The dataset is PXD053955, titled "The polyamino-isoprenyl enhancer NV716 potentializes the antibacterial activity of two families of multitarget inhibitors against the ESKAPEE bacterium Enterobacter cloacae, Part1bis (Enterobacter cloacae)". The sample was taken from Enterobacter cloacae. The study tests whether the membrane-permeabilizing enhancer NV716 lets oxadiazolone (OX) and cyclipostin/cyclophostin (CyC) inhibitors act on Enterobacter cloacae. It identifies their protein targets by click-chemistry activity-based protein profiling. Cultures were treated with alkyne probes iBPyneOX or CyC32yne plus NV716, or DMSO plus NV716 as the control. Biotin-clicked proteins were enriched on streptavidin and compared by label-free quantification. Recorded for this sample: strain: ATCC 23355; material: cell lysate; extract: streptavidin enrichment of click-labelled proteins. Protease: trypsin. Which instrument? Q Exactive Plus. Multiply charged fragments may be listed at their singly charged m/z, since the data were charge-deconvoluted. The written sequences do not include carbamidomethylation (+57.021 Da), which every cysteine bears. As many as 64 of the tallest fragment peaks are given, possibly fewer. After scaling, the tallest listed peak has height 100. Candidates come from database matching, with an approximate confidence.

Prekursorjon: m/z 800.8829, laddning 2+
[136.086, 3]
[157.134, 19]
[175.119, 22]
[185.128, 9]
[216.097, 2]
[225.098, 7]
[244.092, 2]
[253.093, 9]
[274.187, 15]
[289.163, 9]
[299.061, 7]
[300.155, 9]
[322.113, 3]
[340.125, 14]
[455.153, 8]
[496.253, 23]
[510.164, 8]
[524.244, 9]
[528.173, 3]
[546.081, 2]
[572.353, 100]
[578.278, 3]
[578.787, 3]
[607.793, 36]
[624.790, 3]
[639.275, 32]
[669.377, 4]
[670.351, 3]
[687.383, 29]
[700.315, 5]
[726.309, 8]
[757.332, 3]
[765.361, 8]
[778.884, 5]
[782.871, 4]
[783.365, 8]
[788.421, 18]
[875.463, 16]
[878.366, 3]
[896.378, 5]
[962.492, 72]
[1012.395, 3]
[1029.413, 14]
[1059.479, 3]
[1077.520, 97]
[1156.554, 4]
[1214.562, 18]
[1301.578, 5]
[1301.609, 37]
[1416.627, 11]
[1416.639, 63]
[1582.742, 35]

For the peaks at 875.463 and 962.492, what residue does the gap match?
The residue matching the gap of 87.029 is serine (S), residue mass 87.032.

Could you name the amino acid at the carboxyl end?
Arginine (R)

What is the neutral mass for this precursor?
It is 1599.751 Da, since (m/z − 1.00728) × 2 gives that value.

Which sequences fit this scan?
AIDSHDSSTN[Deamidated]GLINR
Estimated probability: 0.99

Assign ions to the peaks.
572.35 [y5], 1077.52 [y10], 962.49 [y9], 1416.64 [y13], 1301.61 [y12], 607.79 [y11^2], 639.28 [b6], 687.38 [y6], 496.25 [a5], 175.12 [y1], 157.13 [a2], 788.42 [y7], 875.46 [y8], 340.13 [internal DSH], 1029.41 [b10], 185.13 [b2], 253.09 [internal HD], 524.24 [b5], 300.16 [b3], 289.16 [y2], 726.31 [b7], 765.36 [y14^2], 455.15 [internal DSHD], 225.10 [internal SH], 700.32 [y13-17^2], 896.38 [b9-18], 670.35 [y6-17], 322.11 [internal DSH-18], 1012.40 [b10-17]

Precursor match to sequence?
Theoretical m/z = 800.8817, thus error = +1.5 ppm.

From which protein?
Glucose-6-phosphate isomerase (pgi, A0ABD0BT33), residues 529 to 543.